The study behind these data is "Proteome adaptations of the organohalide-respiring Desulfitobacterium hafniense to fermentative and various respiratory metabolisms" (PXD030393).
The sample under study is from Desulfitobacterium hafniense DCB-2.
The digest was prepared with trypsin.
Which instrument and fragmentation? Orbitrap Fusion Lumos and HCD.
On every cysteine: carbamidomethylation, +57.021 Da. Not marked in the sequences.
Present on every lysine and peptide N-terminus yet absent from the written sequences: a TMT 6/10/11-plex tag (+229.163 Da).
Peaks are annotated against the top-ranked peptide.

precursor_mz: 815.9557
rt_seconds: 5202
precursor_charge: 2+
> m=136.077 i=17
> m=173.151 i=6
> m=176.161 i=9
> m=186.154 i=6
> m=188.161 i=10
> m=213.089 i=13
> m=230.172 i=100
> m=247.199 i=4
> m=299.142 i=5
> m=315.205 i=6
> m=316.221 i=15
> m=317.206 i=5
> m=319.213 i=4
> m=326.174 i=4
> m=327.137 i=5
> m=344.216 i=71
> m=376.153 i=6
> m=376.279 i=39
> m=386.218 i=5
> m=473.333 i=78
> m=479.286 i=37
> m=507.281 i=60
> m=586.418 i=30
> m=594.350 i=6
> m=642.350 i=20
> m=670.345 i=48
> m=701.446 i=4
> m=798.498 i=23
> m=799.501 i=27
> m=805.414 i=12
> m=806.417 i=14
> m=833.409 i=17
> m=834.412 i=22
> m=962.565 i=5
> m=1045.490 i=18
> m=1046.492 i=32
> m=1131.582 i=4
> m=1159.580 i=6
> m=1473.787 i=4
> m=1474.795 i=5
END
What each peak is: 376.279 -> y1+ +K | 473.333 -> y2+ +P | 586.418 -> y3+ +L | 701.446 -> y4+ +D | 798.498 -> y5+ +P | 344.216 -> b1+ +N | 507.281 -> b2+ +Y | 670.345 -> b3+ +Y | 833.409 -> b4+ +Y | 1045.490 -> b6+ +PD | 316.221 -> a1+ | 479.286 -> a2+ | 642.350 -> a3+ | 805.414 -> a4+ | 213.089 -> int PD | 299.142 -> int YY-CO | 326.174 -> int PDL | 327.137 -> int YY | 376.153 -> int YPD | 136.077 -> immonium Y | 230.172 -> tag ion
Likeliest peptide: NYYYPDLPK
Confidence in the match: firm
Not ruled out: none in contention
PTMs: only the fixed ones; Explained intensity: 78%; Backbone bonds with an ion: 8 of 8; Source protein: Aspartyl/glutamyl-tRNA(Asn/Gln) amidotransferase subunit B (gatB, B8FXM2); Location: 81-89; Species: Desulfitobacterium hafniense